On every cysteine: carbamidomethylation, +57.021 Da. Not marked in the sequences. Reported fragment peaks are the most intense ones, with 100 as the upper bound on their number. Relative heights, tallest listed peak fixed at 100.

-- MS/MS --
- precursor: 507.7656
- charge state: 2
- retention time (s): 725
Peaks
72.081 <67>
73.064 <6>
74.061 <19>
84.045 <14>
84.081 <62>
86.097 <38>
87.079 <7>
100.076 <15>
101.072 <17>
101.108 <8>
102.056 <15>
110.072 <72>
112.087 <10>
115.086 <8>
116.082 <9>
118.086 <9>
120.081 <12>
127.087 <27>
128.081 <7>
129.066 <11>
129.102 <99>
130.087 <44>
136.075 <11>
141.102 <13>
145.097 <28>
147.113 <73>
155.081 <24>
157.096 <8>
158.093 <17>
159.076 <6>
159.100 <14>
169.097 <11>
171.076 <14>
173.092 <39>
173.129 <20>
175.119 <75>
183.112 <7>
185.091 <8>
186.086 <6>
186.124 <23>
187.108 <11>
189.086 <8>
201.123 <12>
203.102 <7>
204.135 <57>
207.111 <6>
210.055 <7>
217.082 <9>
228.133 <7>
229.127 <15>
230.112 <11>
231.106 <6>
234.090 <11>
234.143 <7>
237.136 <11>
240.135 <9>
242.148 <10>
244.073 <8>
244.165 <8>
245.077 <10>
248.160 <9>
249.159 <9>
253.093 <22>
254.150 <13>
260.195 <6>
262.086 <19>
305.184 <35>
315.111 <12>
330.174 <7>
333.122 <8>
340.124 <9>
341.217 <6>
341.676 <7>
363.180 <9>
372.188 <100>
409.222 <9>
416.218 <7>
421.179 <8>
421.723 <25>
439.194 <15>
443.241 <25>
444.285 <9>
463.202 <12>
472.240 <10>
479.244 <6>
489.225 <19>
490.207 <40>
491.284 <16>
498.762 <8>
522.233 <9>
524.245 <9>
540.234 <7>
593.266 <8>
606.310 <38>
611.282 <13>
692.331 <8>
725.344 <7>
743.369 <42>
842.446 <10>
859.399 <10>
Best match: ATVHDSVTGK (near certain, 99%)
Chemical formula: C42H71N13O16; Calculated mass: 1013.5142 Da; Precursor mass error: +2.4 ppm; Share of listed intensity explained: 59%; Protein match: Prolyl 4-hydroxylase subunit alpha-1 (dpy-18, Q10576); Residues the ladder does not order: none
Peak identities:
72.08	imm V
74.06	imm T
84.08	imm K-NH3
101.11	imm K
110.07	imm H
129.10	y1-H2O
130.09	y1-NH3
145.10	a2
147.11	y1
155.08	b2-H2O
159.08	internal TG
173.09	b2
173.13	internal TV-CO
183.11	internal TV-H2O
186.12	y2-H2O
187.11	y2-NH3
201.12	internal TV
204.14	y2
237.14	y5-H2O^2+
244.17	a3
253.09	internal HD
254.15	b3-H2O
305.18	y3
340.12	internal HDS
363.18	y7-H2O^2+
372.19	y7^2+
409.22	b4
421.72	y8^2+
439.19	internal VHDS
472.24	y9^2+
491.28	y5
498.76	precursor-H2O^2+
524.25	b5
593.27	b6-H2O
606.31	y6
611.28	b6
692.33	b7-H2O
743.37	y7
842.45	y8

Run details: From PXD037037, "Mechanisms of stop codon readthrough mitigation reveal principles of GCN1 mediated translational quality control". Species in the dataset: Caenorhabditis elegans and Homo sapiens. Protein cleavage by trypsin. Tandem mass spectra were obtained on Q Exactive HF by means of HCD fragmentation.